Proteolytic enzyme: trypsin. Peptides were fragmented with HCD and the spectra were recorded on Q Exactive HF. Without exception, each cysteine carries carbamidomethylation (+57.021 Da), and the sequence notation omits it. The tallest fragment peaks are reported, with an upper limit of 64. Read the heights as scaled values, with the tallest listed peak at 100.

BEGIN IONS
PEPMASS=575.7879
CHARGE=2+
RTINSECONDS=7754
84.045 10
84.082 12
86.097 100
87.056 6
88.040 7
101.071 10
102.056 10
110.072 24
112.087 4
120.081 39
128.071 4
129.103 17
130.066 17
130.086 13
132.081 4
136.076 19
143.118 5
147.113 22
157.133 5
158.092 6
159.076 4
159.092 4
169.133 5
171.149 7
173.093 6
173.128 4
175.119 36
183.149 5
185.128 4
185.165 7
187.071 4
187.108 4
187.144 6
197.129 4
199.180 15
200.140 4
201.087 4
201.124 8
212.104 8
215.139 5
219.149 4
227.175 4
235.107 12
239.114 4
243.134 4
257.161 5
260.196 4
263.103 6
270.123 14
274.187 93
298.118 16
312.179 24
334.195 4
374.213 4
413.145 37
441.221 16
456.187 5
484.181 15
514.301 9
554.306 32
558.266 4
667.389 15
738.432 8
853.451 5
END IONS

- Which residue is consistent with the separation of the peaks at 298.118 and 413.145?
  Gap of 115.027 observed, consistent with residue mass 115.027 for aspartate (D).

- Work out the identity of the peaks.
  175.12: y1 +R; 312.18: y2 +H; 441.22: y3 +E; 554.31: y4 +L; 667.39: y5 +L; 334.20: y5(2+); 738.43: y6 +A; 853.45: y7 +D; 298.12: b2 +(-17.03)-QW; 413.15: b3 +D; 484.18: b4 +A; 158.09: y1-17; 84.05: a1; 270.12: a2; 456.19: a4; 157.13: int. AL-28; 159.08: int. DA-28; 185.13: int. AL; 187.07: int. DA; 199.18: int. LL-28; 215.14: int. LE-28; 227.18: int. LL; 243.13: int. LE; 86.10: L/I immonium; 88.04: D immonium; 101.07: Q immonium; 102.06: E immonium; 110.07: H immonium; 112.09: R-17 immonium; 159.09: W immonium

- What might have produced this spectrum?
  {"(-17.03)-QWDALLEHR": 0.99}

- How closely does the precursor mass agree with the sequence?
  A theoretical m/z of 575.7856 puts the error at +3.9 ppm.

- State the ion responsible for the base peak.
  Peak at m/z 86.097, assigned L/I immonium: the immonium ion of leucine or isoleucine.